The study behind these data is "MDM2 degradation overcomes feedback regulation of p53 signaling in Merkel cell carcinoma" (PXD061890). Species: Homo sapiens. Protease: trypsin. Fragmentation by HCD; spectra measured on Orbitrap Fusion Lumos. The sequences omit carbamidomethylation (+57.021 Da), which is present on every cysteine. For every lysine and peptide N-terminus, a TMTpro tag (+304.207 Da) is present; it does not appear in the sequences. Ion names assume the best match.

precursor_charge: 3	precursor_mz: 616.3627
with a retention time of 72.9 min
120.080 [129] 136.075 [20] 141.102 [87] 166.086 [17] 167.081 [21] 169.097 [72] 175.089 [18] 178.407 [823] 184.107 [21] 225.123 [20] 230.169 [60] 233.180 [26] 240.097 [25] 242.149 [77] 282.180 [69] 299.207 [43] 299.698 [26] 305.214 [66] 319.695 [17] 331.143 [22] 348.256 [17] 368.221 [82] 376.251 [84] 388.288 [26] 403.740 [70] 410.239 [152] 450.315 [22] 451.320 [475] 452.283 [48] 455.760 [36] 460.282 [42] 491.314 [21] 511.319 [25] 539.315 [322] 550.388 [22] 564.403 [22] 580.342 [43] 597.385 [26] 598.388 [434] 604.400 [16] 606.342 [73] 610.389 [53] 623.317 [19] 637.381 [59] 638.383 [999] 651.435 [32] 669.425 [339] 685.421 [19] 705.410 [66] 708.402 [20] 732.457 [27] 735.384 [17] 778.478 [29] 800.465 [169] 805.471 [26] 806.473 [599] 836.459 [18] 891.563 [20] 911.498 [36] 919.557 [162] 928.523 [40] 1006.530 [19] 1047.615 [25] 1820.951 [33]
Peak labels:
120.080 imm. F
136.075 imm. Y
141.102 int(PA-CO)
169.097 int(PA)
242.149 int(LQ)
282.180 int(PAL)
299.698 y_2++
305.214 cleaved tag
331.143 int(QMA)
348.256 a_1
376.251 b_1
410.239 int(PALQ)
451.320 y_1
511.319 a_2
539.315 b_2
598.388 y_2
610.389 a_3
638.383 b_3
669.425 y_3
778.478 a_5
800.465 y_4
806.473 b_5
891.563 a_6
911.498 y_5-NH3
919.557 b_6
928.523 y_5
1047.615 b_7
Best match: AYVPALQMAFK
Confidence: 99%
Modified residues: only the fixed ones | Formula: C75[13C]14H141N15[15N]4O20S | Monoisotopic mass: 1846.0672 Da | Mass error: -0.5 ppm | Bond coverage: 9 of 10 | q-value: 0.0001